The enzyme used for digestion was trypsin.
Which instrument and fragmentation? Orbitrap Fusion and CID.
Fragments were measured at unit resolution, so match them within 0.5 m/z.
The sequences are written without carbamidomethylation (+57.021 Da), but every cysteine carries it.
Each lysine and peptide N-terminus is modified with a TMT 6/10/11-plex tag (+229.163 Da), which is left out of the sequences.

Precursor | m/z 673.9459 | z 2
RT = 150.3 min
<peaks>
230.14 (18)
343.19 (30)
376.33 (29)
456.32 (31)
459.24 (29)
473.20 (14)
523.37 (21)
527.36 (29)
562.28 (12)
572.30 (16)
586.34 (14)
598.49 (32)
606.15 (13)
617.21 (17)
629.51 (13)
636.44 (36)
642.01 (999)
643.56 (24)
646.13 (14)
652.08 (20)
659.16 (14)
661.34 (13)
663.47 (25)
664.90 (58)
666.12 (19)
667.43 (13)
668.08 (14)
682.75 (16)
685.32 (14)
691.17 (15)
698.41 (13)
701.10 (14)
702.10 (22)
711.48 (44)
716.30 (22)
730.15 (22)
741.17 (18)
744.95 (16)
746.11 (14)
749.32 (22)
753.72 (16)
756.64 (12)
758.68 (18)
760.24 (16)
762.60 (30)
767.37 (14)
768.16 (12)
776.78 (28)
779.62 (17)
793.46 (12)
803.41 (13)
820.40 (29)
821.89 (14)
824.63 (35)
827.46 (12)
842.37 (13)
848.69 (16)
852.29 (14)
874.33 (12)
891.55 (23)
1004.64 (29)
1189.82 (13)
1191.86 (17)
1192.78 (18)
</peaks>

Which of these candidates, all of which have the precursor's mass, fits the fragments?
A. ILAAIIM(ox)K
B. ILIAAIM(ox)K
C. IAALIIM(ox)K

(A)

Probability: 0.99
Interpreted peaks:
b1 343.19
y1 376.33
b2 456.32
y2 523.37
b3 527.36
b4 598.49
y3 636.44
precursor-18^2 664.90
b5 711.48
y5 820.40
b6 824.63
y6 891.55
y7 1004.64